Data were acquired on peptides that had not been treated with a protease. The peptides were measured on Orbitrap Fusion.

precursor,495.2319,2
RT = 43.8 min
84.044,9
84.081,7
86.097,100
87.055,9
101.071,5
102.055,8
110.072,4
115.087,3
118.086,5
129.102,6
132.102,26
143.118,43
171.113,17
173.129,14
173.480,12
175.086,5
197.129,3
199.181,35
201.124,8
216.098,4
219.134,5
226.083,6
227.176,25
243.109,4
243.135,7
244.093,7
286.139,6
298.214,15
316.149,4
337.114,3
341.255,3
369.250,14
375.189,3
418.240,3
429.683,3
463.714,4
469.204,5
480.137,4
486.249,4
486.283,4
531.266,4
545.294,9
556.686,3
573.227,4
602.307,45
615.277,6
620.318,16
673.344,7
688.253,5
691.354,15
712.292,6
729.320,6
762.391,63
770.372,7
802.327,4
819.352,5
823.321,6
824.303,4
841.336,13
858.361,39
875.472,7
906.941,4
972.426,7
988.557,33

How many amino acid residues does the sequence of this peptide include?
Its length is 9 residues.

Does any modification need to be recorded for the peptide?
None.

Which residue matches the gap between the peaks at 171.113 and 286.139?
It works out to 115.026, which fits aspartate (D) (residue mass 115.027).

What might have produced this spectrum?
- GLDSNQNEI [99%]

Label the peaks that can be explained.
84.044 is imm(E-18), 86.097 is imm(L/I), 87.055 is imm(N), 101.071 is imm(Q), 102.055 is imm(E), 132.102 is y1, 143.118 is a2, 171.113 is b2, 243.135 is y2-18, 286.139 is b3, 316.149 is int(LDS), 375.189 is y3, 469.204 is b5-18, 615.277 is b6, 712.292 is b7-17, 729.320 is b7, 802.327 is y7-17, 819.352 is y7, 841.336 is b8-17, 858.361 is b8

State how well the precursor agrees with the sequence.
The error is +3.1 ppm, given a calculated m/z of 495.2304.

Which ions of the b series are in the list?
b2, b3, b6, b7 and b8.